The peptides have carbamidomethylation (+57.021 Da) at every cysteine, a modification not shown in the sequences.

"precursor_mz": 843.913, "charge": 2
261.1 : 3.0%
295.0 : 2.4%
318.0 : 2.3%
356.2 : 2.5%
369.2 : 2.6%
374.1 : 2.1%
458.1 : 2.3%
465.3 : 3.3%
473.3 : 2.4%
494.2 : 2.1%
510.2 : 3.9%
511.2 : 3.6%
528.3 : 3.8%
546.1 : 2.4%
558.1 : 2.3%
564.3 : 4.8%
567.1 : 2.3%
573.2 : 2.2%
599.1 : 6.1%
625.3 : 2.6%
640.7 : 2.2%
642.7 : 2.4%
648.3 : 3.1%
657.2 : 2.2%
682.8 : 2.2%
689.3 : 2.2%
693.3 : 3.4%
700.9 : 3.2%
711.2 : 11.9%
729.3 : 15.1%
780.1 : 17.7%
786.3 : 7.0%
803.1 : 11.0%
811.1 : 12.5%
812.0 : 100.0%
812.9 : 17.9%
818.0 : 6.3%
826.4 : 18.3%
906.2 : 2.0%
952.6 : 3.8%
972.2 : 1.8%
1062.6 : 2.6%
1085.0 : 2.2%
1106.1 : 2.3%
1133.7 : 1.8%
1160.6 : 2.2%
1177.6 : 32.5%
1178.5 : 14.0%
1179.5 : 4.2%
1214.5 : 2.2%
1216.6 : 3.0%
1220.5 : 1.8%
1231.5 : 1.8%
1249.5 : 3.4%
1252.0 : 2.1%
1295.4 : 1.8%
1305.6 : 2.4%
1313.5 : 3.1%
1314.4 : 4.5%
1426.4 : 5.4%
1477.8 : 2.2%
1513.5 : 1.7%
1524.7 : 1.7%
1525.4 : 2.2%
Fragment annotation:
mz,ion
261.1,y2
295.0,b2
356.2,y3-H2O
374.1,y3
473.3,y4
510.2,b4
689.3,y6-H2O
906.2,b8-NH3
1062.6,y10-H2O
1160.6,y11-NH3
1177.6,y11
1178.5,y11 13C
1214.5,b11
1295.4,b12-H2O
1305.6,y12
1313.5,b12
Peptide: M[+15.9949]M[+15.9949]SKPQTSGAYVLNK [99%]
Formula: C71H119N19O24S2
Monoisotopic mass: 1685.8117 Da
Share of listed intensity explained: 20%
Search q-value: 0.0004
Protein: RNA-binding protein 27 (RBM27, Q9P2N5)
Protein's organism: Homo sapiens

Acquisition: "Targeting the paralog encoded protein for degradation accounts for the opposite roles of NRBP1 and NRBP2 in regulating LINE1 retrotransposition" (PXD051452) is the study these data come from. Sample source (organism): Homo sapiens. The study asks how the paralogous pseudokinases NRBP1 and NRBP2 regulate LINE1 retrotransposition. Endogenous NRBP1/2 was immunoprecipitated from MCF-7 cells with an antibody recognising both proteins and compared with a normal rabbit IgG control, in three replicates, to define the interactome. Experimental condition: strain: MCF-7; material: cells; extract: immunoprecipitate, in-gel trypsin digest. The digesting enzyme was trypsin. Low-resolution MS/MS; allow 0.5 m/z on fragment masses.